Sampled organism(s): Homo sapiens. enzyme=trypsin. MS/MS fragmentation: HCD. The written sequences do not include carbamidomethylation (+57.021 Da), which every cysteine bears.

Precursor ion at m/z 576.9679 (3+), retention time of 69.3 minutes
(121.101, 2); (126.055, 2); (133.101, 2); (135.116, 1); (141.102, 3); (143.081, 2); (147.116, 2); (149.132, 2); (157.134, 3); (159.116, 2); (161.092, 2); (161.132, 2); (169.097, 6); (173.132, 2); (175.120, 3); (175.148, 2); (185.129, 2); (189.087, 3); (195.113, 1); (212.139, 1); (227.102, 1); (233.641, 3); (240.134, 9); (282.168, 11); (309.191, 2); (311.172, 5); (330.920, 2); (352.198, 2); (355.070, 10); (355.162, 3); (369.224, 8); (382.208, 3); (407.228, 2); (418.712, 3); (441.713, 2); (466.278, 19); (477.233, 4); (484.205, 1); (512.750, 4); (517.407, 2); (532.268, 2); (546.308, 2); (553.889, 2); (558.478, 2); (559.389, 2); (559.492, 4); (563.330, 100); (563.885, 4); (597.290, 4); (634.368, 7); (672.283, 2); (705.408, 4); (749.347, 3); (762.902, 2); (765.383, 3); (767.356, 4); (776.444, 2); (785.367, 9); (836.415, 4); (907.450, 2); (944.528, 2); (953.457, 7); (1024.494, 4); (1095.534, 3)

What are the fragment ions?
y5+	563.330
y4+	466.278
y5++	282.168
b7+	785.367
int. PAA	240.134
y3+	369.224
b9+	953.457
y6+	634.368
int. PA	169.097
int. PAAA	311.172
b7-H2O+	767.356
int. PEQEL	597.290
b10+	1024.494
y7+	705.408
int. PEQ	355.162
int. PA-CO	141.102
int. PAAAA	382.208
b2+	189.087
b11+	1095.534
y1+	175.120
y4++	233.641
b6+	672.283
a2+	161.092
y3-NH3+	352.198
int. AA	143.081
y5-NH3+	546.308
y10+	944.528
y8+	776.444
int. PEQE	484.205
int. PE	227.102
int. PP	195.113

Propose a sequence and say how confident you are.
TSPEQELPAAAAPPPPR
Assignment confidence: 99%

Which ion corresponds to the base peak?
m/z 563.330 corresponds to y5+, i.e. the last 5 residues (PPPPR), charge 1+.

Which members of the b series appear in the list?
b2, b6, b7, b9, b10 and b11.